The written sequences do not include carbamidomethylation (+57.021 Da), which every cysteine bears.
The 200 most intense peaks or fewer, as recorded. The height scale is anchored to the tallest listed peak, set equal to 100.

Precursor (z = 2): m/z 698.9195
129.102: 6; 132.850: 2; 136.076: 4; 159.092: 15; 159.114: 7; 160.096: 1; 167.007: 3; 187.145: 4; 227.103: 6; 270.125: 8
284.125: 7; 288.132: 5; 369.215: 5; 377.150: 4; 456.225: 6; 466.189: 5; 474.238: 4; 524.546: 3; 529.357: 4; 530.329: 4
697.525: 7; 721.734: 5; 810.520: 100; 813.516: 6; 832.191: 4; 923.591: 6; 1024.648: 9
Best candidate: SVWTLPLAILQR [0.90]
PTMs: none
Share of listed intensity explained: 67%
Bond coverage: 3 of 11
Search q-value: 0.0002
Residues the ladder does not order: S1-W3, P6-R12
Peak identities: [(159.092, "imm. W"), (159.114, "a2"), (160.096, "imm. W M+1"), (270.125, "internal WT-H2O"), (288.132, "internal WT"), (456.225, "b4-H2O"), (474.238, "b4"), (810.520, "y7"), (923.591, "y8"), (1024.648, "y9")]

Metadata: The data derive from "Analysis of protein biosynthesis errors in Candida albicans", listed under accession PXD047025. The sample was obtained from Candida albicans. Conditions of this sample: strain: T0; genotype: wild type; material: cells; medium: YPD; time: exponential phase (OD 1.0-1.5). Protein digestion was performed with trypsin. Note that the instrument was Q Exactive.